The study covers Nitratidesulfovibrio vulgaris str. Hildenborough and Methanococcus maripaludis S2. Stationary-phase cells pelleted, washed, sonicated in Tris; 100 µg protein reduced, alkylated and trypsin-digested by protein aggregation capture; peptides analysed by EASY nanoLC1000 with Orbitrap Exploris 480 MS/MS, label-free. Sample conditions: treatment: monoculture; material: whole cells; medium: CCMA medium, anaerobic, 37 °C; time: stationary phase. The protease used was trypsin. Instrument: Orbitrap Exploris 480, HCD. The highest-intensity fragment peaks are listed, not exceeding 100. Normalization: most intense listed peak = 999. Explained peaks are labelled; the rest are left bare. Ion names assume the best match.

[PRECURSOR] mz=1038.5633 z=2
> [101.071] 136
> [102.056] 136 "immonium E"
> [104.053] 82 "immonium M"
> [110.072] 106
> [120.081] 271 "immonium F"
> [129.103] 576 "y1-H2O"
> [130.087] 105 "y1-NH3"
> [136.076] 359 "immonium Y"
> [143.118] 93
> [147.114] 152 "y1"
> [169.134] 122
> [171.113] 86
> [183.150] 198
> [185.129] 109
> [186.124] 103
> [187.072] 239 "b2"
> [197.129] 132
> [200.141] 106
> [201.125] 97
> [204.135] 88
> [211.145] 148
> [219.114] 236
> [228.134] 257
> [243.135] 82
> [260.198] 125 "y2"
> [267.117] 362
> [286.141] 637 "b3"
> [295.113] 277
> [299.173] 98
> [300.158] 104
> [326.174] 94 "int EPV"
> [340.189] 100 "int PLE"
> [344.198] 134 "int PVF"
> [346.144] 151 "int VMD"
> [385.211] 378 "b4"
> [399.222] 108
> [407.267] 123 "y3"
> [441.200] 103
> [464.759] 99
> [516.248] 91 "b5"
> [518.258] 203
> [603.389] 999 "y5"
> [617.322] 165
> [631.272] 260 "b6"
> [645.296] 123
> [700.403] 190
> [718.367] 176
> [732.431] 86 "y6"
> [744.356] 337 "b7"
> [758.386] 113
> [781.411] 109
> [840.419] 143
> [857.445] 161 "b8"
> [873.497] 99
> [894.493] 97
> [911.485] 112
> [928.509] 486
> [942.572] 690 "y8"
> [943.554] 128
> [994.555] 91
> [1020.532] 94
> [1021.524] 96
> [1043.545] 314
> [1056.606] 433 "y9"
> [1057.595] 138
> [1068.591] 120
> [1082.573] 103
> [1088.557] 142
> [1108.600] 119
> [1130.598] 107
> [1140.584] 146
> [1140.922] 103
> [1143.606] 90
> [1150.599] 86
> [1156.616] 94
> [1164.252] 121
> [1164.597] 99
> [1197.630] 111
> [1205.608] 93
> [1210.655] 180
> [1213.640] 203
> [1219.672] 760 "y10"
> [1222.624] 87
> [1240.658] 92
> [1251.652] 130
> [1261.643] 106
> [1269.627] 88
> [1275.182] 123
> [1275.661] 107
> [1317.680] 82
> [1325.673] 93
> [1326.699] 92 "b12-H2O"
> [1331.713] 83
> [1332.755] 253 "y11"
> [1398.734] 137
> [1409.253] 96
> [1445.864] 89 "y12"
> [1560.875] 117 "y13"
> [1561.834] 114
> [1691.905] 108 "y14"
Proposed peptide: DAVVMDLIYNPLEPVFLK, highly likely
Modifications: none
Molecular formula: C98H154N20O27S
Theoretical neutral mass: 2075.1013 Da
Precursor error: +5.2 ppm
Matched intensity: 46%
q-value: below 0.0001
Source protein: Shikimate dehydrogenase (NADP(+)) (aroE, Q6LYQ2)
Protein positions: 216-233
Taxon: Methanococcus maripaludis
Neutral mass: 2075.112 Da
Residues whose order the peaks leave open: D1-A2, P11-L12, P14-V15